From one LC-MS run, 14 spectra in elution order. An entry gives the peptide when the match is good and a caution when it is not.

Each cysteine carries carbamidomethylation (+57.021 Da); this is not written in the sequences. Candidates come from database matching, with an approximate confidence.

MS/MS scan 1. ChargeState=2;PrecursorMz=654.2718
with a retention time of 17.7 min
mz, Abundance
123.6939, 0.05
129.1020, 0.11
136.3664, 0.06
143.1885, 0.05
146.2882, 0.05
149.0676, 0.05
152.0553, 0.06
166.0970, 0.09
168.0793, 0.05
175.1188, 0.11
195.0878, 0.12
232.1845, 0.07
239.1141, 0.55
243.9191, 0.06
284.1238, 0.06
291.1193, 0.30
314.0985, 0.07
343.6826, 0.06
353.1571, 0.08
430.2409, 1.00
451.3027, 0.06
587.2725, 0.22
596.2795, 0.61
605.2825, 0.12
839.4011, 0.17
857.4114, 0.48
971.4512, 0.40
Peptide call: HTNPSSSS[Phospho]PGTR
Match confidence: 60%
Close rivals: HTNPS[Phospho]SSSPGTR [10%]; HTNPSS[Phospho]SSPGTR [10%]; HTNPSSS[Phospho]SPGTR [5%]
Fragment annotation (best match):
* 430.2409 = y4
* 239.1141 = b2
* 857.4114 = y9-H3PO4
* 971.4512 = y10-H3PO4
* 605.2825 = precursor-H3PO4^2
* 175.1188 = y1
* 353.1571 = b3

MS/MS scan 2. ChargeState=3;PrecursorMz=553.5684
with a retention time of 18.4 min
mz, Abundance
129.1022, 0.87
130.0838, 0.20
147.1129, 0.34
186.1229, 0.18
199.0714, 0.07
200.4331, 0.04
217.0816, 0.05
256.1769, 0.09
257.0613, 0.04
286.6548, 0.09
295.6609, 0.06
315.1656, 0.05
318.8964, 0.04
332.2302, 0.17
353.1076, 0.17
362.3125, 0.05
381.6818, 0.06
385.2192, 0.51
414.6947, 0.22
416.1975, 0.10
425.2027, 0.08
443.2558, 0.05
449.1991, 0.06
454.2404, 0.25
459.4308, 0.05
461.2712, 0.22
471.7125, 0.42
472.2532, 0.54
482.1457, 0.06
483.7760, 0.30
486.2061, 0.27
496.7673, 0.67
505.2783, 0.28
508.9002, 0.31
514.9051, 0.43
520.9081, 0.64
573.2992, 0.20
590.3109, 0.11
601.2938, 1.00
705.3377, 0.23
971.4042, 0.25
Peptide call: RVESEES[Phospho]GDEEGKK
Match confidence: 99%
Intensity explained: 67% | Order not shown by the fragments: R1-V2, E6-S7, G12-K13
Fragment annotation:
* 601.2938 = b5
* 129.1022 = y1-H2O
* 520.9081 = precursor-H3PO4^3
* 472.2532 = b4
* 385.2192 = b3
* 147.1129 = y1
* 486.2061 = b9-H3PO4^2
* 971.4042 = b9-H3PO4
* 454.2404 = b4-H2O
* 705.3377 = y6
* 461.2712 = y4
* 130.0838 = y1-NH3
* 573.2992 = a5
* 186.1229 = int GK
* 332.2302 = y3
* 590.3109 = y5
* 416.1975 = y8-H3PO4^2
* 286.6548 = y5-H2O^2
* 256.1769 = b2
* 199.0714 = int ES-H2O
* 295.6609 = y5^2
* 381.6818 = y7^2
* 315.1656 = int EGK
* 217.0816 = int ES

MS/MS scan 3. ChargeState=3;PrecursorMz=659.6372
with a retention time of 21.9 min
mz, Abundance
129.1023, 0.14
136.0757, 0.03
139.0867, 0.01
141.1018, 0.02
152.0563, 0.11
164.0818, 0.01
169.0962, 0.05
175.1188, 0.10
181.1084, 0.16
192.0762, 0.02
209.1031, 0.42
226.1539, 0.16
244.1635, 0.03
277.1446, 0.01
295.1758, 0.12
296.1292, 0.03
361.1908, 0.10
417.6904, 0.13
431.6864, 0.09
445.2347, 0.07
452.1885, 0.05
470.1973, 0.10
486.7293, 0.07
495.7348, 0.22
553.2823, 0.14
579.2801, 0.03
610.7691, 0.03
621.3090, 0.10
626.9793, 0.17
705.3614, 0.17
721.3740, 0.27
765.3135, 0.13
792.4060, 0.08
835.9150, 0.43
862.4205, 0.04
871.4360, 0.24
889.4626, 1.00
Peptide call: HASSSPES[Phospho]PKPAPAPGSHR
Match confidence: 95%
Intensity explained: 78% | Order not shown by the fragments: H1-A2, P6-K10, P13-A14, P15-H18
Fragment annotation:
* 889.4626 = y9
* 835.9150 = y17-H3PO4^2
* 209.1031 = b2
* 721.3740 = y7
* 495.7348 = b10-H3PO4^2
* 705.3614 = y14-H3PO4^2
* 626.9793 = precursor-H3PO4^3
* 226.1539 = int PK
* 181.1084 = a2
* 553.2823 = y5
* 765.3135 = b8-H3PO4
* 361.1908 = y7^2
* 175.1188 = y1
* 470.1973 = b5
* 431.6864 = b9-H3PO4^2
* 792.4060 = y8
* 445.2347 = y9^2
* 169.0962 = int PA
* 452.1885 = b5-H2O
* 141.1018 = int PA-CO
* 277.1446 = y5^2

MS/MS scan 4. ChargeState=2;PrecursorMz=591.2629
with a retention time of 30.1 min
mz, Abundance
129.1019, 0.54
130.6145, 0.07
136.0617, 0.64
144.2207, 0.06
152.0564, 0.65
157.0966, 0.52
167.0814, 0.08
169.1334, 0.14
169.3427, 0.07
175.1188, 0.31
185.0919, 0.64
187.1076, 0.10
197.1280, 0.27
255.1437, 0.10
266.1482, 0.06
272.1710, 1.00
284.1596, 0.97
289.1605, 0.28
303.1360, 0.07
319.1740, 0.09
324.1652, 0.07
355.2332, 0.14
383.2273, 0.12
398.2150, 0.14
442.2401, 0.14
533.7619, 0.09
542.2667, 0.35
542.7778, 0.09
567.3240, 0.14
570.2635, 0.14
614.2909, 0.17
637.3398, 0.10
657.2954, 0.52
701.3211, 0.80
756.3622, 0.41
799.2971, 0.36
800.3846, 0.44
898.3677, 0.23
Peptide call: SPVVSGDTS[Phospho]PR
Match confidence: 95%
Close rivals: SPVVSGDT[Phospho]SPR [5%]
Intensity explained: 59% | Order not shown by the fragments: S1-P2, S5-S9
Fragment annotation (best match):
* 272.1710 = y2
* 284.1596 = b3
* 701.3211 = y7-H3PO4
* 185.0919 = b2
* 157.0966 = a2
* 800.3846 = y8-H3PO4
* 799.2971 = y7
* 175.1188 = y1
* 197.1280 = int PV
* 898.3677 = y8
* 614.2909 = y6-H3PO4
* 442.2401 = y4-H3PO4
* 169.1334 = int PV-CO
* 355.2332 = a4
* 383.2273 = b4
* 255.1437 = y2-NH3
* 187.1076 = int VS
* 167.0814 = b2-H2O
* 266.1482 = b3-H2O

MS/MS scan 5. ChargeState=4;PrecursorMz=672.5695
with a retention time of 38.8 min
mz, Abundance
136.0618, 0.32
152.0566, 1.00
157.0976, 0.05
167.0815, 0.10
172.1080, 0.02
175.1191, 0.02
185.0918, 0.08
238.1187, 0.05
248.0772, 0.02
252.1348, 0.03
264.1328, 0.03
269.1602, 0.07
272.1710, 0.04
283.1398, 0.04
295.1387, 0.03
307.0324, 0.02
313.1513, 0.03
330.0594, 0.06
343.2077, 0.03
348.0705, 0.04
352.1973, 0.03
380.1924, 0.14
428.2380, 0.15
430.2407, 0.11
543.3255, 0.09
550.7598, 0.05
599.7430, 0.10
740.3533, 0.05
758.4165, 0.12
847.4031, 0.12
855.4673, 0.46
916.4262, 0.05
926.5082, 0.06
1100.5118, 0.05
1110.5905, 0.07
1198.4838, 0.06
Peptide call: SPS[Phospho]PPTQHTGQPPGQPSAPSQLSAPR
Match confidence: 50%
Close rivals: S[Phospho]PSPPTQHTGQPPGQPSAPSQLSAPR [25%]; SPSPPTQHT[Phospho]GQPPGQPSAPSQLSAPR [5%]; SPSPPT[Phospho]QHTGQPPGQPSAPSQLSAPR [5%]
Fragment annotation (best match):
* 855.4673 = y8
* 428.2380 = y8^2
* 380.1924 = int GQPP
* 758.4165 = y7
* 430.2407 = y4
* 599.7430 = b11^2
* 167.0815 = b2-H2O
* 543.3255 = y5
* 185.0918 = b2
* 1110.5905 = y11
* 926.5082 = y9
* 1198.4838 = b11
* 740.3533 = b15-H3PO4^2
* 550.7598 = b11-H3PO4^2
* 157.0976 = a2
* 1100.5118 = b11-H3PO4
* 283.1398 = int GQP
* 272.1710 = y2
* 252.1348 = int PPG
* 343.2077 = y3
* 295.1387 = int QPS-H2O
* 313.1513 = int QPS
* 172.1080 = y3^2
* 175.1191 = y1

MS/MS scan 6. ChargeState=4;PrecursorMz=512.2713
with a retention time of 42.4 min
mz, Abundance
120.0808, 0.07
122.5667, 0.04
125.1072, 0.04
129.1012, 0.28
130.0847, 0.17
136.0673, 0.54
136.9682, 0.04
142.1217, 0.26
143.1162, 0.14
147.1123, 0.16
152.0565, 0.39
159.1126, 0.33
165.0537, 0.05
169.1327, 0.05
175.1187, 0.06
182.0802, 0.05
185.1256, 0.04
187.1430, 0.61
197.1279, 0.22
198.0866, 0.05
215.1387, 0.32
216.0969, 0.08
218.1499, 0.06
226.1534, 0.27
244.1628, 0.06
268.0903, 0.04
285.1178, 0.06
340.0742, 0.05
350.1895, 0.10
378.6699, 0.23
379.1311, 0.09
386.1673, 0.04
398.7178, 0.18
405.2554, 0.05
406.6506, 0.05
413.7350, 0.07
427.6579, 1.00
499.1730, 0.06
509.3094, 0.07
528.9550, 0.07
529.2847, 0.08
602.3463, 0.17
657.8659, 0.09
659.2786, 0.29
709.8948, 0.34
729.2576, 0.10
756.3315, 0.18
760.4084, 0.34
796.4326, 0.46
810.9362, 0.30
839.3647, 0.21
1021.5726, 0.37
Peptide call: LTLTTSQS[Phospho]LPKPSSHGLAK
Match confidence: 90%
Close rivals: LTLTTS[Phospho]QSLPKPSSHGLAK [10%]
Intensity explained: 47% | Order not shown by the fragments: L1-T2, L3-L9, P10-K11, S13-L17
Fragment annotation (best match):
* 187.1430 = a2
* 796.4326 = y8
* 1021.5726 = y10
* 709.8948 = y14-H3PO4^2
* 760.4084 = y15-H3PO4^2
* 215.1387 = b2
* 810.9362 = y16-H3PO4^2
* 129.1012 = y1-H2O
* 226.1534 = int PK
* 197.1279 = b2-H2O
* 398.7178 = y8^2
* 602.3463 = y12-H3PO4^2
* 130.0847 = y1-NH3
* 147.1123 = y1
* 350.1895 = y7^2
* 216.0969 = int SQ
* 218.1499 = y2
* 198.0866 = int SQ-H2O

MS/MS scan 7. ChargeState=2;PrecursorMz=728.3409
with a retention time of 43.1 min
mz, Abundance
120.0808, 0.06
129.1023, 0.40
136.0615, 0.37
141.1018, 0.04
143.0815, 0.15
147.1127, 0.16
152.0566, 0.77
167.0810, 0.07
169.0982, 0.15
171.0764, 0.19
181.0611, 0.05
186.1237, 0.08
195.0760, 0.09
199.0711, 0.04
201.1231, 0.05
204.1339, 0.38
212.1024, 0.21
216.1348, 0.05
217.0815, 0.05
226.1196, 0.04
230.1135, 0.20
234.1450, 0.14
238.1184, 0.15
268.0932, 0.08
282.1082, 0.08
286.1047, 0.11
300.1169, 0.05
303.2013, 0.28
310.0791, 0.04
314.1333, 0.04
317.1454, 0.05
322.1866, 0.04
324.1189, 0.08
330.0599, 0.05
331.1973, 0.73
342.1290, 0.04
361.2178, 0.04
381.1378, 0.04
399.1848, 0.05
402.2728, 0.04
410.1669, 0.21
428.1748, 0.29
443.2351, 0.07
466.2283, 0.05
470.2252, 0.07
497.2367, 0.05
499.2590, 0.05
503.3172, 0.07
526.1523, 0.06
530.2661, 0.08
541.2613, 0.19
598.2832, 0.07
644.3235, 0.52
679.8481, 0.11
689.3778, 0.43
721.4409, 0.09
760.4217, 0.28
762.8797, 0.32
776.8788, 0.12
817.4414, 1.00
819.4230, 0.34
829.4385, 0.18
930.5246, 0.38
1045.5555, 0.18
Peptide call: AAS[Phospho]TDLGAGETVVGK
Match confidence: 90%
Close rivals: AAST[Phospho]DLGAGETVVGK [10%]
Intensity explained: 43% | Order not shown by the fragments: G9-E10
Fragment annotation (best match):
* 817.4414 = y9
* 689.3778 = y7
* 129.1023 = y1-H2O
* 930.5246 = y10
* 204.1339 = y2
* 428.1748 = b5-H3PO4
* 303.2013 = y3
* 760.4217 = y8
* 212.1024 = b3-H3PO4
* 541.2613 = b6-H3PO4
* 1045.5555 = y11
* 147.1127 = y1
* 143.0815 = b2
* 186.1237 = y2-H2O
* 503.3172 = y5
* 598.2832 = b7-H3PO4
* 526.1523 = b5
* 310.0791 = b3
* 402.2728 = y4

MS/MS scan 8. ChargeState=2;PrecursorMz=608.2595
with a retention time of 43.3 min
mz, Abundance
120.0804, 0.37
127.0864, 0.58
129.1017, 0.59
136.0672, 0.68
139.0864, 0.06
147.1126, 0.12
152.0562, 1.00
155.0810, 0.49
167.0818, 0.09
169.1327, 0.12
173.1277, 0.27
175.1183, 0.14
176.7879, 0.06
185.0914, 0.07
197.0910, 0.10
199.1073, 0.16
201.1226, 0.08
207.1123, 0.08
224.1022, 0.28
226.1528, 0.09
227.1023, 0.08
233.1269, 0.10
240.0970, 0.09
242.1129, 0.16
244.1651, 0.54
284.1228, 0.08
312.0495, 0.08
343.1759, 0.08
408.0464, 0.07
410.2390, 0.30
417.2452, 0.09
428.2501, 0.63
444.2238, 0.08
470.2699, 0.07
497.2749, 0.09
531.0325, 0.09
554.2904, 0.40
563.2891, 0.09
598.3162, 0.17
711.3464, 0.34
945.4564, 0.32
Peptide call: GPSFMTS[Phospho]PSPK
Match confidence: 85%
Close rivals: GPSFMT[Phospho]SPSPK [10%]
Intensity explained: 47% | Order not shown by the fragments: G1-P2, F4-S7, P8-S9
Fragment annotation (best match):
* 428.2501 = y4
* 129.1017 = y1-H2O
* 127.0864 = a2
* 244.1651 = y2
* 155.0810 = b2
* 120.0804 = Imm-F
* 410.2390 = y4-H2O
* 224.1022 = b3-H2O
* 598.3162 = y6-H3PO4
* 242.1129 = b3
* 147.1126 = y1
* 226.1528 = y2-H2O
* 497.2749 = y5-H3PO4

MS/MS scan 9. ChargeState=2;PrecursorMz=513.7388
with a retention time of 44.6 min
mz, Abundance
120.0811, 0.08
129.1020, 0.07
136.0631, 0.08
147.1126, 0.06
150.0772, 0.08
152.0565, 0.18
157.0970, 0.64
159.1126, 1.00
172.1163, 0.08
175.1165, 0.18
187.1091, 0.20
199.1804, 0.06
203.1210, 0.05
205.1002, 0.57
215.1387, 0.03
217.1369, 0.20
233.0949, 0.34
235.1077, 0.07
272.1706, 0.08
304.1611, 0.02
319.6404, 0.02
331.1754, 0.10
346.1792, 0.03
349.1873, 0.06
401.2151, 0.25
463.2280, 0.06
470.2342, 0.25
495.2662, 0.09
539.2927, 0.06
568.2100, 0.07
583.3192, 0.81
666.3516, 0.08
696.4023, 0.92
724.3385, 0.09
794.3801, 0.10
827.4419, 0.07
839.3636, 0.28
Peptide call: TMIIS[Phospho]PER
Match confidence: 99%
Intensity explained: 49% | Order not shown by the fragments: T1-M2
Fragment annotation:
* 696.4023 = y6-H3PO4
* 583.3192 = y5-H3PO4
* 205.1002 = a2
* 233.0949 = b2
* 470.2342 = y4-H3PO4
* 401.2151 = y3
* 175.1165 = y1
* 794.3801 = y6
* 827.4419 = y7-H3PO4
* 568.2100 = y4
* 346.1792 = b3
* 304.1611 = y2

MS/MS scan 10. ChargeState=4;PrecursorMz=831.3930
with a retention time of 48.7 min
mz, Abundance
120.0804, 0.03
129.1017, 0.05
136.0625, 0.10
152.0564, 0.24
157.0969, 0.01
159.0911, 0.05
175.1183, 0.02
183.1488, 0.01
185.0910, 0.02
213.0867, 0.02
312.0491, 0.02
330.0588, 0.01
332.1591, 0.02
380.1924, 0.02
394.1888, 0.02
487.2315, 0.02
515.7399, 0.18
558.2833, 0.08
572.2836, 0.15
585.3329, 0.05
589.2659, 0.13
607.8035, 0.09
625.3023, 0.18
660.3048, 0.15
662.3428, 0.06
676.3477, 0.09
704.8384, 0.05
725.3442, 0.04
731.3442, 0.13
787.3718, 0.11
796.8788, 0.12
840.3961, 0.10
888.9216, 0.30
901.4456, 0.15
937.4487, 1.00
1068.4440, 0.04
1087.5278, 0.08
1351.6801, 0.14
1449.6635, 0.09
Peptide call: KKGDGVLDS[Phospho]PDSGLPPSPSPSHWGLAAGGGGGER
Match confidence: 70%
Close rivals: KKGDGVLDSPDS[Phospho]GLPPSPSPSHWGLAAGGGGGER [20%]
Fragment annotation (best match):
* 937.4487 = y20^2
* 888.9216 = y19^2
* 625.3023 = y20^3
* 901.4456 = y11
* 660.3048 = y8
* 1351.6801 = b14-H3PO4
* 731.3442 = y9
* 589.2659 = y7
* 796.8788 = y17^2
* 840.3961 = y18^2
* 1449.6635 = b14
* 676.3477 = b14-H3PO4^2
* 1087.5278 = y12
* 704.8384 = y15^2
* 159.0911 = Imm-W
* 129.1017 = b2^2
* 585.3329 = b6
* 175.1183 = y1
* 213.0867 = int PD
* 185.0910 = int PS
* 157.0969 = int GV

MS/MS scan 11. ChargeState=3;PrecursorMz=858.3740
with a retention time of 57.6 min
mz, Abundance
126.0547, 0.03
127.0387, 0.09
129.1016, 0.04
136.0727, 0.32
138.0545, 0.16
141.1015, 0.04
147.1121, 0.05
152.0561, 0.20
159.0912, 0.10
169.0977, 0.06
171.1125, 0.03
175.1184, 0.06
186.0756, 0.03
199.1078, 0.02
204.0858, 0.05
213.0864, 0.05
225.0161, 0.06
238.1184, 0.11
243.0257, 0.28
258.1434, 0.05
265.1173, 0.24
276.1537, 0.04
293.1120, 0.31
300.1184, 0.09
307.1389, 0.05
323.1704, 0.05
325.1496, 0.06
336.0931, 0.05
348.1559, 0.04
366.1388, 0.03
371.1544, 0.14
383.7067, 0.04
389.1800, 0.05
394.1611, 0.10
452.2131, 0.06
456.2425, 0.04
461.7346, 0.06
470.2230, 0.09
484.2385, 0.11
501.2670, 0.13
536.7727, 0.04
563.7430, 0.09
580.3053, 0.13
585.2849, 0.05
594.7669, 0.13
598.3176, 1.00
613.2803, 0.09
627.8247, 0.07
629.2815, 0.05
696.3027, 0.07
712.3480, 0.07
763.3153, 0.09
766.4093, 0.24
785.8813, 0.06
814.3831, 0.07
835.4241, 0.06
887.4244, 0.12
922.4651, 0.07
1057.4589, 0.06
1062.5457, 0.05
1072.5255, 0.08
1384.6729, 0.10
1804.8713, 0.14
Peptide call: YETPSDAIEVIS[Phospho]PASS[Phospho]PAPPQEK
Match confidence: 90%
Intensity explained: 59% | Order not shown by the fragments: Y1-E2, P4-S12, P13-S16, P17-A18, P20-Q21
Fragment annotation:
* 598.3176 = y5
* 136.0727 = Imm-Y
* 293.1120 = b2
* 265.1173 = a2
* 766.4093 = y7
* 371.1544 = int PSDA
* 594.7669 = y11^2
* 501.2670 = y4
* 580.3053 = y5-H2O
* 484.2385 = y4-NH3
* 1384.6729 = b13-H3PO4
* 394.1611 = b3
* 300.1184 = int PSD
* 613.2803 = int PSDAIE
* 922.4651 = y9-H3PO4
* 461.7346 = y9-H3PO4^2
* 452.2131 = int PPQE
* 169.0977 = int PA
* 835.4241 = y8-H3PO4
* 258.1434 = y2-H2O
* 323.1704 = int PPQ
* 147.1121 = y1
* 629.2815 = y12-H3PO4^2
* 336.0931 = int S[Phospho]PA
* 141.1015 = int PA-CO
* 129.1016 = y1-H2O
* 276.1537 = y2
* 383.7067 = y7^2
* 171.1125 = int TP-CO
* 199.1078 = int TP

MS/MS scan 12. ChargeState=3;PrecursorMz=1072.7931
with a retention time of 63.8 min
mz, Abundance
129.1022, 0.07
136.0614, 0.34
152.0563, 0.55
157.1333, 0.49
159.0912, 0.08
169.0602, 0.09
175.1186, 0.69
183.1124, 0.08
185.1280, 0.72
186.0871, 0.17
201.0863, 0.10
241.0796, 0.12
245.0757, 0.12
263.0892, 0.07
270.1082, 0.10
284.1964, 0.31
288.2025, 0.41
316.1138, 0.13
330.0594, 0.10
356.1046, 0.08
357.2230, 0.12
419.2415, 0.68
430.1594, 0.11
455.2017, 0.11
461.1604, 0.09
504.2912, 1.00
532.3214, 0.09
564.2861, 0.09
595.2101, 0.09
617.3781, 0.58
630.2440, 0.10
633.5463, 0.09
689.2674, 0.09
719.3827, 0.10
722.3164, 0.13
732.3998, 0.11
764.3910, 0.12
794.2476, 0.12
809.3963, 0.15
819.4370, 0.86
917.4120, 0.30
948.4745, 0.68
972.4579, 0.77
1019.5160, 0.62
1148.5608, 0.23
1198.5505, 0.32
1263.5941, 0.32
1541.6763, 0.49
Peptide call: ALVLDCHYPEDEVGQEDEAESDIFS[Phospho]IR
Match confidence: 99%
Intensity explained: 71% | Order not shown by the fragments: A1-L2, L4-H7, P9-E10, D11-E20, S21-F24
Fragment annotation:
* 504.2912 = y4-H3PO4
* 819.4370 = y7-H3PO4
* 972.4579 = b8
* 185.1280 = b2
* 175.1186 = y1
* 948.4745 = y8-H3PO4
* 1019.5160 = y9-H3PO4
* 617.3781 = y5-H3PO4
* 157.1333 = a2
* 288.2025 = y2
* 1198.5505 = b10
* 1263.5941 = y11-H3PO4
* 284.1964 = b3
* 917.4120 = y7
* 1148.5608 = y10-H3PO4
* 186.0871 = int GQ
* 809.3963 = b7
* 316.1138 = int DEA
* 245.0757 = int ED
* 357.2230 = y3-H3PO4
* 455.2017 = y3
* 430.1594 = int GQED
* 732.3998 = y6-H3PO4
* 201.0863 = int EA
* 461.1604 = int CHY

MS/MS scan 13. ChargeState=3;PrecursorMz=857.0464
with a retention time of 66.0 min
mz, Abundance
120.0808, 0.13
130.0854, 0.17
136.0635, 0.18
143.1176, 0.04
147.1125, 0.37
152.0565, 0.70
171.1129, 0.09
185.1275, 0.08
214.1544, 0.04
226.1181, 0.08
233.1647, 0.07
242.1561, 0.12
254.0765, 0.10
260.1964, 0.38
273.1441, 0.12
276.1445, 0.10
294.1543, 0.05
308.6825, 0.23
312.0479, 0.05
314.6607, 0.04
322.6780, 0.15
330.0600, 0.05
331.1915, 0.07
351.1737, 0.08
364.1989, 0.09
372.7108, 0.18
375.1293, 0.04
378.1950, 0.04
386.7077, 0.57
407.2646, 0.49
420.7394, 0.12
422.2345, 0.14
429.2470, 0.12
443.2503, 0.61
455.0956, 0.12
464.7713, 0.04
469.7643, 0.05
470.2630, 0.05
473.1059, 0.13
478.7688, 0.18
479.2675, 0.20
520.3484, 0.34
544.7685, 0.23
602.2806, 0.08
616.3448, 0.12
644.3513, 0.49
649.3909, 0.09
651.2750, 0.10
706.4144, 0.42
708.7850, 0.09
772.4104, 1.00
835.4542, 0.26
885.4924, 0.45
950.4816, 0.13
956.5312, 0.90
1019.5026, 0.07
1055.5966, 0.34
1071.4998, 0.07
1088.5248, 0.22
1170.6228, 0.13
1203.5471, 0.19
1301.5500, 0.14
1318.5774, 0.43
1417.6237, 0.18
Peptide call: LNTMS[Phospho]KFTFTDCT[Phospho]RFDALIK
Match confidence: 40%
Close rivals: LNT[Phospho]MSKFTFTDCT[Phospho]RFDALIK [30%]; LNTMSKFTFT[Phospho]DCT[Phospho]RFDALIK [10%]; LNTMSKFT[Phospho]FTDCT[Phospho]RFDALIK [5%]
Fragment annotation (best match):
* 1318.5774 = y10
* 706.4144 = y6
* 260.1964 = y2
* 147.1125 = y1
* 1203.5471 = y9
* 130.0854 = y1-NH3
* 1301.5500 = y10-NH3
* 120.0808 = Imm-F
* 651.2750 = y10-NH3^2
* 602.2806 = y9^2

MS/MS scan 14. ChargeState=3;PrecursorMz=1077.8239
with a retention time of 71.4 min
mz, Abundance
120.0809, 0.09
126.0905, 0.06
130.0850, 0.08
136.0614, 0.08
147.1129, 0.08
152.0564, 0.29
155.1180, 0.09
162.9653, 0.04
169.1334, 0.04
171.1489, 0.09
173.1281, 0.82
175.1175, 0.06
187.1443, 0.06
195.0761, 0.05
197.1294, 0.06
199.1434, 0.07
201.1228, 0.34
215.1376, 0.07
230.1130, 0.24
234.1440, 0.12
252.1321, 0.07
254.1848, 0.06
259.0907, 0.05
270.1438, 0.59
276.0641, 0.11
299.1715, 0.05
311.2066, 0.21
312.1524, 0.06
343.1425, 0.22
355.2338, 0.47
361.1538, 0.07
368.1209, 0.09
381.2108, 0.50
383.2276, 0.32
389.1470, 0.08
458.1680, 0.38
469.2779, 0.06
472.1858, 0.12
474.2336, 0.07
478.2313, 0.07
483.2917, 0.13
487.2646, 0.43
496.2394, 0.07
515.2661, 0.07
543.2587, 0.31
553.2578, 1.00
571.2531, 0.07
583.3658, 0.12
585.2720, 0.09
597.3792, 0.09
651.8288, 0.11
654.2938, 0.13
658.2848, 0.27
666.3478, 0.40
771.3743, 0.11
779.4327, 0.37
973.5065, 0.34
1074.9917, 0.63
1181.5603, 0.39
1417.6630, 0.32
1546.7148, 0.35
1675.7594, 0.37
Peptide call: TVS[Phospho]LCDITITQMLEEDSNQGHLIGDFSK
Match confidence: 95%
Intensity explained: 73% | Order not shown by the fragments: T1-V2, L4-I9, T10-L13, S17-Q19, G20-H21
Fragment annotation:
* 553.2578 = y5
* 173.1281 = a2
* 1074.9917 = y19^2
* 270.1438 = b3-H3PO4
* 381.2108 = y3
* 487.2646 = y9^2
* 666.3478 = y6
* 1675.7594 = y15
* 779.4327 = y7
* 1546.7148 = y14
* 201.1228 = b2
* 973.5065 = y9
* 1417.6630 = y13
* 383.2276 = b4-H3PO4
* 543.2587 = b5-H3PO4
* 658.2848 = b6-H3PO4
* 230.1130 = int TQ
* 343.1425 = int TQM-H2O
* 234.1440 = y2
* 651.8288 = y12^2
* 771.3743 = b7-H3PO4
* 276.0641 = int CD
* 368.1209 = b3
* 120.0809 = Imm-F
* 130.0850 = y1-NH3
* 389.1470 = int LCD
* 147.1129 = y1
* 215.1376 = int IT
* 496.2394 = y4
* 478.2313 = y4-H2O
* 361.1538 = int TQM
* 474.2336 = int ITQM
* 197.1294 = int IT-H2O
* 187.1443 = int IT-CO
* 259.0907 = int EE

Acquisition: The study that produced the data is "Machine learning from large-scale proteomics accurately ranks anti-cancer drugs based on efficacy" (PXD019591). Organism(s): Homo sapiens. Experimental condition: material: cancer cell line. Digestion: trypsin. Instrument = Q Exactive Plus.